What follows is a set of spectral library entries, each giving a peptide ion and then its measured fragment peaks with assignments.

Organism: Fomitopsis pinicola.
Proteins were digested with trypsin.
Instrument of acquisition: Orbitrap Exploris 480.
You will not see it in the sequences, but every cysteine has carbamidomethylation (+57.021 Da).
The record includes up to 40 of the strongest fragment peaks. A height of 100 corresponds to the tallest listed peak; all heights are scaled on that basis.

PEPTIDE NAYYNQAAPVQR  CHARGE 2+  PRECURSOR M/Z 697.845
[
226.550 : 100.00,
136.076 : 26.20 "imm(Y)",
883.479 : 25.39 "y8",
187.144 : 25.32,
349.149 : 16.28 "b3",
186.088 : 15.82 "b2",
158.093 : 14.48 "a2",
1046.533 : 14.34 "y9",
499.287 : 12.71,
215.139 : 12.37,
641.365 : 11.37 "y6",
570.334 : 10.31 "y5",
344.180 : 9.77,
158.964 : 9.32,
936.483 : 9.28,
347.227 : 8.66,
175.119 : 8.17 "y1",
129.102 : 7.43,
1172.219 : 6.96,
485.812 : 6.43
]
How sure: 0.99

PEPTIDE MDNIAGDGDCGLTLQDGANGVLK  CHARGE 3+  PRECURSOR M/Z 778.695
[
226.562 : 100.00,
780.406 : 37.92,
226.530 : 31.23,
361.118 : 17.82 "b3",
773.420 : 16.41 "y8",
658.390 : 14.94 "y7",
901.476 : 14.38 "y9",
884.451 : 14.01 "y9-NH3",
147.113 : 11.28 "y1",
1115.602 : 10.99 "y11",
1014.562 : 9.58 "y10",
187.144 : 9.15,
129.102 : 8.00 "y1-H2O",
260.197 : 7.67 "y2",
120.081 : 7.31,
474.202 : 6.70 "b4",
1075.966 : 6.23,
885.439 : 5.78,
941.501 : 5.76,
758.281 : 5.72,
718.290 : 5.57,
753.637 : 5.35,
545.235 : 5.21 "b5",
1106.385 : 5.16 "b11",
727.486 : 4.88,
526.192 : 4.81,
130.086 : 4.55 "y1-NH3",
170.989 : 4.47,
228.797 : 4.21,
700.109 : 4.12,
148.582 : 3.84
]
How sure: 0.99

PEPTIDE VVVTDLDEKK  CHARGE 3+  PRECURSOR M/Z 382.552
[
171.149 : 100.00 "a2",
848.434 : 48.66 "y7",
129.102 : 32.64 "y1-H2O",
199.144 : 31.74 "b2",
226.556 : 31.74,
747.388 : 27.34 "y6",
201.123 : 20.48 "int VT",
173.128 : 19.49 "int VT-CO",
632.361 : 18.71 "y5",
275.207 : 15.17 "y2",
519.283 : 14.61,
424.721 : 12.34 "y7++",
147.113 : 11.77 "y1",
128.107 : 11.00,
305.895 : 9.43,
240.136 : 8.77,
120.081 : 8.38,
287.883 : 8.33,
404.249 : 7.57 "y3",
175.120 : 6.88,
445.188 : 6.79,
285.886 : 6.39,
288.919 : 5.18,
148.061 : 5.15,
245.077 : 5.02 "int DE",
217.081 : 4.98 "int TD",
155.118 : 4.88,
257.197 : 4.87 "y2-H2O",
158.964 : 4.82,
330.167 : 4.69 "int TDL",
130.087 : 4.65 "y1-NH3",
303.897 : 4.49,
474.264 : 4.48,
947.515 : 4.35,
574.234 : 4.14,
344.146 : 4.06 "int DLD",
284.195 : 4.05,
306.891 : 3.81,
364.894 : 3.75,
386.240 : 3.63 "y3-H2O"
]
How sure: 0.99